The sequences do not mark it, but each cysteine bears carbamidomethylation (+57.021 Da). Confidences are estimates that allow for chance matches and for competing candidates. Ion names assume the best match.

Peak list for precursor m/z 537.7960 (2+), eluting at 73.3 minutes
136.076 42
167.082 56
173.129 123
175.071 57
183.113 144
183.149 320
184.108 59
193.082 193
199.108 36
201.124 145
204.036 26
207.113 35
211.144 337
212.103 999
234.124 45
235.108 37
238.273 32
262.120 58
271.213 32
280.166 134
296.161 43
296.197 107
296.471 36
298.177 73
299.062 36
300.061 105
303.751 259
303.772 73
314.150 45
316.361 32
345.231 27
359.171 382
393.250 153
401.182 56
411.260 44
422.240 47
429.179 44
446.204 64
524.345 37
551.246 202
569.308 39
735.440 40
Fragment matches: y2+ +SS = 193.082; y5+ +PNF = 551.246; b2+ +IS = 201.124; b4+ +LP = 411.260; b5+ +L = 524.345; b7+ +PN = 735.440; y2-H2O+ = 175.071; b2-H2O+ = 183.113; b3-H2O+ = 296.197; b4-H2O+ = 393.250; a2+ = 173.129; int(SLP-H2O) = 280.166; int(SLP) = 298.177; int(PNF) = 359.171; int(PLPN) = 422.240; int(PNFS) = 446.204; int(PLPNF) = 569.308
Peptide: ISLPLPNFSS
Certainty: 98%
Modifications: none
Calculated monoisotopic mass: 1073.5757 Da
Explained intensity: 41%
Bond coverage: 5 of 9
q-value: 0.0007
Observed mass: 1073.577 Da
Specificity: one end was not made by the enzyme

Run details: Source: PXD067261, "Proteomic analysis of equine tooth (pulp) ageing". Sample organism: Equus caballus. Sample conditions: material: dental pulp of cheek tooth; extract: guanidine hydrochloride extract. Protease for the digest: trypsin. Instrument of acquisition: Q Exactive HF.